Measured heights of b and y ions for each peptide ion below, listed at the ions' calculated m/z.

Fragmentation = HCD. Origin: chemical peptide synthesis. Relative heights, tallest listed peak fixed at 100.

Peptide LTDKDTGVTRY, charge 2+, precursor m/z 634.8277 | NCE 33
182.081(2) <y1>
215.139(12) <b2>
330.166(4) <b3>
338.182(4) <y2>
439.230(12) <y3>
458.261(3) <b4>
470.248(32) <y8++>
527.762(32) <y9++>
538.298(5) <y4>
544.291(10) <b10++>
573.288(11) <b5>
578.286(55) <y10++>
595.320(35) <y5>
674.336(3) <b6>
696.367(74) <y6>
811.394(100) <y7>
830.425(2) <b8>
939.489(26) <y8>
1054.516(43) <y9>
1155.564(12) <y10>

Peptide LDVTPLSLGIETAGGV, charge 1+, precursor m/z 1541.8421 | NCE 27
229.118(1) <b2>
232.129(2) <y3>
303.166(2) <y4>
328.187(2) <b3>
404.214(10) <y5>
429.234(11) <b4>
526.287(13) <b5>
533.257(9) <y6>
639.371(22) <b6>
646.341(4) <y7>
703.362(20) <y8>
726.403(25) <b7>
816.446(24) <y9>
839.487(44) <b8>
896.509(48) <b9>
903.478(27) <y10>
1009.593(42) <b10>
1113.615(100) <y12>
1138.635(29) <b11>
1214.663(13) <y13>
1239.683(15) <b12>
1310.720(15) <b13>
1367.742(8) <b14>
1424.763(5) <b15>

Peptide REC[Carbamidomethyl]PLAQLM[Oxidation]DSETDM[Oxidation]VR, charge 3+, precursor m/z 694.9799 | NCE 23
175.119(16) <y1>
272.121(2) <b4++>
274.187(4) <y2>
328.663(15) <b5++>
364.181(29) <b6++>
421.223(4) <y3>
428.211(34) <b7++>
446.182(22) <b3>
484.753(51) <b8++>
536.250(17) <y4>
558.221(18) <y9++>
558.270(21) <b9++>
614.763(51) <y10++>
615.784(22) <b10++>
637.297(50) <y5>
656.318(57) <b5>
659.300(28) <b11++>
678.792(28) <y11++>
714.311(16) <y12++>
723.821(9) <b12++>
727.356(56) <b6>
766.340(30) <y6>
819.379(13) <y14++>
853.372(37) <y7>
855.414(100) <b7>
905.376(7) <b15++>
954.910(4) <b16++>
1115.434(45) <y9>
1228.518(16) <y10>
1230.561(4) <b10>